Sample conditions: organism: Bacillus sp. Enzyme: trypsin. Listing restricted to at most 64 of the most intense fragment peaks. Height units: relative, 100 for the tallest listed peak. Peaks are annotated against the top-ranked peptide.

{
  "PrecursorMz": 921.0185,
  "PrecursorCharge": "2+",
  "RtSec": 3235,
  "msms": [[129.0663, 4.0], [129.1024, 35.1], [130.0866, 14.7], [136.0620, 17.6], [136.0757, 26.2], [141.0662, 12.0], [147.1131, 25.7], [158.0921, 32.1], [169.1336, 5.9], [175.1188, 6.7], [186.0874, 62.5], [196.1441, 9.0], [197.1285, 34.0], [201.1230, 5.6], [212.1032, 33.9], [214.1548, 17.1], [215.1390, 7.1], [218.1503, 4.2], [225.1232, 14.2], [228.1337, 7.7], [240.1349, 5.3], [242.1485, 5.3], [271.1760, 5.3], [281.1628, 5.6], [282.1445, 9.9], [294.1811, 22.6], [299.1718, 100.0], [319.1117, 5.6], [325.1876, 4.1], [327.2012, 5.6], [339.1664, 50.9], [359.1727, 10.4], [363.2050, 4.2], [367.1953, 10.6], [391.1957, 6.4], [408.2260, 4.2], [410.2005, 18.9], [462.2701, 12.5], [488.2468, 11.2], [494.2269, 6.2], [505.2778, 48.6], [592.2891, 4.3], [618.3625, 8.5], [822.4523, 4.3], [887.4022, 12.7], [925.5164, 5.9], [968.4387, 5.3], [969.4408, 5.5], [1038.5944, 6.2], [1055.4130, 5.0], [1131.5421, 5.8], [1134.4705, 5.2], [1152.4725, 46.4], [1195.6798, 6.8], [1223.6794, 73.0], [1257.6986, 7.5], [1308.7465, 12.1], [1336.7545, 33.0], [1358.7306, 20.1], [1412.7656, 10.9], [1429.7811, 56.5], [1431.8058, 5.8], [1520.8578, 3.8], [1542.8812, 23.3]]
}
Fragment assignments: 129.1024 is y1-H2O, 130.0866 is y1-NH3, 147.1131 is y1, 158.0921 is a2, 186.0874 is b2, 212.1032 is int PN, 271.1760 is a3, 281.1628 is b3-H2O, 282.1445 is b3-NH3, 294.1811 is y2, 299.1718 is b3, 325.1876 is int LPN, 359.1727 is int PNF, 391.1957 is y3-NH3, 408.2260 is y3, 488.2468 is y4-NH3, 505.2778 is y4, 618.3625 is y5, 1195.6798 is a12, 1223.6794 is b12, 1257.6986 is y11, 1336.7545 is b13, 1412.7656 is y13-NH3, 1429.7811 is y13
Top candidate: NAIIATGSRPIELPNFK (confident)
Modified residues: none
Calculated monoisotopic mass: 1840.0207 Da
Mass error: +1.0 ppm
Share of listed intensity explained: 57%
Bonds covered: 9 of 16
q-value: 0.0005
Neutral mass: 1840.022 Da
Order taken from the database: N1-A2, A5-T6, G7-E12